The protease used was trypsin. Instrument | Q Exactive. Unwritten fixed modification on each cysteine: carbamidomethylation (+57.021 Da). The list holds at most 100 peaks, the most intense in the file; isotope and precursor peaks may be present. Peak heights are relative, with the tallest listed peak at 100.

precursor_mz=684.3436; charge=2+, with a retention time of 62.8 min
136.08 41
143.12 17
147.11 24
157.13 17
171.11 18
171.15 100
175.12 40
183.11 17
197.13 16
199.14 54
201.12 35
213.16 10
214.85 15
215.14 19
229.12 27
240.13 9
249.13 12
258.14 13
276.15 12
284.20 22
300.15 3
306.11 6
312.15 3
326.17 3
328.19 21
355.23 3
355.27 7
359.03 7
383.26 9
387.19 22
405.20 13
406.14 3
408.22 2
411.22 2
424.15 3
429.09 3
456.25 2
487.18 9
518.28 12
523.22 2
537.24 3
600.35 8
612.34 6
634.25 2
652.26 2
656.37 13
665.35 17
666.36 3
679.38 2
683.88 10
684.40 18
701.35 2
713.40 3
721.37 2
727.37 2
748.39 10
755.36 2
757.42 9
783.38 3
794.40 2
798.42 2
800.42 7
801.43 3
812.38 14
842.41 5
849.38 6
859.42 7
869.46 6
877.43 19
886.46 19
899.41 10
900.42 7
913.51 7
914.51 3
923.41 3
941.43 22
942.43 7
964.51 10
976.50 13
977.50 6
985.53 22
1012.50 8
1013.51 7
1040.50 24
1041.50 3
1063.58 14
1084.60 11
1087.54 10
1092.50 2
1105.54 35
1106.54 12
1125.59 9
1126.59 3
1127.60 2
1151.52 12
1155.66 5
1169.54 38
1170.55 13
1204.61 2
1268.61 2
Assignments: 147.11 y1+; 171.15 a2+; 199.14 b2+; 258.14 y2-H2O+; 276.15 y2+; 328.19 b3+; 387.19 y3-H2O+; 405.20 y3+; 406.14 int. EM[Oxidation]F-H2O; 424.15 int. EM[Oxidation]F; 518.28 y4+; 523.22 int. VEM[Oxidation]F; 537.24 int. EM[Oxidation]FI; 665.35 y5+; 666.36 y5+ iso1; 748.39 y6-CH4SO+; 812.38 y6+; 877.43 y7-CH4SO+; 923.41 y7-H2O+; 941.43 y7+; 942.43 y7+ iso1; 976.50 y8-CH4SO+; 977.50 y8-CH4SO+ iso1; 1040.50 y8+; 1041.50 y8+ iso1; 1105.54 y9-CH4SO+; 1106.54 y9-CH4SO+ iso1; 1151.52 y9-H2O+; 1169.54 y9+; 1170.55 y9+ iso1; 1204.61 y10-CH4SO+; 1268.61 y10+
Proposed sequence: VVQ[Deamidated]VEM[Oxidation]FIEEK
Confidence: 99%
Modified residues: deamidation on Q3 and oxidation on M6
Molecular formula: C61H98N12O21S
Precursor mass error: +2.7 ppm
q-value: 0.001
Residues whose order the peaks leave open: none